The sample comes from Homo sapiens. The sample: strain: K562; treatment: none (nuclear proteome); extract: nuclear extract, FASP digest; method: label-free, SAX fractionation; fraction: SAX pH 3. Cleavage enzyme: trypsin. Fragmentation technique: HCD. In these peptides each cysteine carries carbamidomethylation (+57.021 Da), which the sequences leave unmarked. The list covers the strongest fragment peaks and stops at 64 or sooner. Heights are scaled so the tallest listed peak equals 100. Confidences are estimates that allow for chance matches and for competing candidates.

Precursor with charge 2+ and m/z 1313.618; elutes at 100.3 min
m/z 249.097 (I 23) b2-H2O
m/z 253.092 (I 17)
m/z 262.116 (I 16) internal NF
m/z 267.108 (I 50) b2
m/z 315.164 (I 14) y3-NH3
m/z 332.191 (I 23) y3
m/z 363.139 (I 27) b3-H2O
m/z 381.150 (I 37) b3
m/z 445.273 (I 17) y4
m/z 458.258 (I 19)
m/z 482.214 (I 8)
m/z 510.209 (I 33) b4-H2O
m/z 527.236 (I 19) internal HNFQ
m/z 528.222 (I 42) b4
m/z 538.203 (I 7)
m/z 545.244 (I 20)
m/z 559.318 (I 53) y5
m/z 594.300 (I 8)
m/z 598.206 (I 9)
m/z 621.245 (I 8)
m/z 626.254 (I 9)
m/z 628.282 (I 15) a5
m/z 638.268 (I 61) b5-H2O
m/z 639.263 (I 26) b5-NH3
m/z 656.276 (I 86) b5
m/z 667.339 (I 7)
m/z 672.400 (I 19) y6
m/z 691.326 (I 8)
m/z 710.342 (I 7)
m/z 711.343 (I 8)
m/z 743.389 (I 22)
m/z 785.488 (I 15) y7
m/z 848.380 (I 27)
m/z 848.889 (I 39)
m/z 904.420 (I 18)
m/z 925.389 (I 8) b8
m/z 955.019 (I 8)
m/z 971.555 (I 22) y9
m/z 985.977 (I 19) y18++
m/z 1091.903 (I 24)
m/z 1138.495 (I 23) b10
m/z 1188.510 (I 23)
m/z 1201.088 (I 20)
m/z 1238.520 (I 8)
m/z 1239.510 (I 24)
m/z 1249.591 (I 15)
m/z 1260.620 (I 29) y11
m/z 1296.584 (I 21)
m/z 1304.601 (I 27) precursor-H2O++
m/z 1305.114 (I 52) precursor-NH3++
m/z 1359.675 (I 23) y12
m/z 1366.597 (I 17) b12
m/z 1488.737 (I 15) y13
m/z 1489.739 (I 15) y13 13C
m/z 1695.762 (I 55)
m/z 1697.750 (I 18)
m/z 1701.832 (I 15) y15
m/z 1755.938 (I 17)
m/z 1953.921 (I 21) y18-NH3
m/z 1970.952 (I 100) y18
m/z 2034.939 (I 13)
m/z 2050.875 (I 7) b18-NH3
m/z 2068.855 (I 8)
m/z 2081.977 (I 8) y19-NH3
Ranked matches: {"EHNFQPGDNVEVCEGELINLQGK": "very strong"}
Chemical formula: C111H172N32O40S
Calculated monoisotopic mass: 2625.2129 Da
Intensity explained: 66%
Bond coverage: 14 of 22
Protein: Transcription elongation factor SPT5 (SUPT5H, O00267)
Position in protein: 417-439
Taxon: Homo sapiens
Measured neutral mass: 2625.221 Da
Order not shown by the fragments: E1-H2, P6-D8, N9-V10, C13-E14, G15-E16, Q21-K23